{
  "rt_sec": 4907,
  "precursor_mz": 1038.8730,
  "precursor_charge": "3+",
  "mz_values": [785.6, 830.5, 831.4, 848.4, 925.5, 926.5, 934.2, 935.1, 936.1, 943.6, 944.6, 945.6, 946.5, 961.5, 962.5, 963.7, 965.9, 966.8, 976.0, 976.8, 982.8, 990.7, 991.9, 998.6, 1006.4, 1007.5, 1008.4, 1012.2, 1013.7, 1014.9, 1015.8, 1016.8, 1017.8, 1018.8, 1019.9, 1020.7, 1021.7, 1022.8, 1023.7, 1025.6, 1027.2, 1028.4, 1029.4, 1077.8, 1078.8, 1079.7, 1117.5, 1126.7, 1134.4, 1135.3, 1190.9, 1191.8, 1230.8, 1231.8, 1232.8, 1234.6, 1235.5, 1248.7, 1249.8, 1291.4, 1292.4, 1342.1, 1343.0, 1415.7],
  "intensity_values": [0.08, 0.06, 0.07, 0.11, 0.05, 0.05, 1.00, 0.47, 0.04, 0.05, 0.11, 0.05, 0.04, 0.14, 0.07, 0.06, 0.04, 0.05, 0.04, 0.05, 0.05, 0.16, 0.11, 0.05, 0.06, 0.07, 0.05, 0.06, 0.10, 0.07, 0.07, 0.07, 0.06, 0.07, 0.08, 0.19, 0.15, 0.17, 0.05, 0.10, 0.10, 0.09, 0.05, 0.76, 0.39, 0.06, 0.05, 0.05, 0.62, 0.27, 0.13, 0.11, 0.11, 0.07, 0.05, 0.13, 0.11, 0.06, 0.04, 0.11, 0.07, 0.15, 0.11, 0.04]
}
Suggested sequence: VADFTNSLISSIPSLNLSELHLTQEEEK
Confidence: 90%
Mods: none
Precursor error: +6.5 ppm
Bonds covered: 8 of 27
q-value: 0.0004
Residues the ladder does not order: V1-F4, T5-N6, P13-L20, H21-K28
Matched peaks: b8-NH3 = 831.4, b8 = 848.4, y16²⁺ = 934.2, b9-NH3 = 944.6, b9-NH3+i = 945.6, b9 = 961.5, b9+i = 962.5, y17²⁺ = 990.7, y8 = 1013.7, y8+i = 1014.9, y19²⁺ = 1077.8, b11-H2O = 1117.5, y20²⁺ = 1134.4, y21²⁺ = 1190.9, y22²⁺ = 1234.6, b12 = 1248.7, b12+i = 1249.8, y23²⁺ or b24²⁺ = 1291.4, y24²⁺ = 1342.1

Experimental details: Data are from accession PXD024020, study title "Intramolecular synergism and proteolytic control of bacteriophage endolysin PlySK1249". The study's record names Streptococcus agalactiae FSL S3-026 and Streptococcus dysgalactiae subsp. equisimilis SK1249. Peptides were produced with trypsin as the protease. MS2 resolution: low (0.5 m/z tolerance).